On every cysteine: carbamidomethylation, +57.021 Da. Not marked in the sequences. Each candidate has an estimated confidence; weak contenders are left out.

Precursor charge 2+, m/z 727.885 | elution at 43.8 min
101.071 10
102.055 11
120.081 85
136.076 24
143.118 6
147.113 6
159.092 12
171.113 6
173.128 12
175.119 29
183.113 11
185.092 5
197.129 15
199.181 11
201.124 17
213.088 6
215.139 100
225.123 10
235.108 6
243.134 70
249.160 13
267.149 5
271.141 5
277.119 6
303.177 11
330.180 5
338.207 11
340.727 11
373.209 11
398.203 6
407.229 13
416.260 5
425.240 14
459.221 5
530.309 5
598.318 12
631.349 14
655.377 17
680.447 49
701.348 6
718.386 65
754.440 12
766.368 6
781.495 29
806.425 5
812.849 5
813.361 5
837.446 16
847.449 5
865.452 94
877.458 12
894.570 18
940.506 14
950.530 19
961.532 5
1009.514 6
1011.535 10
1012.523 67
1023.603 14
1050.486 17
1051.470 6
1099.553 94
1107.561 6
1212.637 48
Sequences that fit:
* EILSFFSTNLQR: 99%
Modifications: none
Formula: C66H103N17O20
Monoisotopic mass: 1453.7565 Da
Bond coverage: 10 of 11
Protein: Integrator complex subunit 1 (INTS1, Q8N201)
Protein positions: 2079-2090
Organism: Homo sapiens
Neutral mass: 1453.755 Da
Annotated peaks: 101.071: immonium Q; 102.055: a1; 120.081: immonium F; 173.128: int. LS-28; 175.119: y1; 183.113: int. LS-18; 201.124: int. LS; 215.139: a2; 225.123: b2-18; 235.108: int. SF; 243.134: b2; 303.177: y2; 338.207: b3-18; 416.260: y3; 425.240: b4-18; 530.309: y4; 631.349: y5; 701.348: y6-17; 718.386: y6; 847.449: y7-18; 865.452: y7; 1012.523: y8; 1099.553: y9; 1212.637: y10

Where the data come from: The sample was prepared from Homo sapiens. Fragmentation | HCD.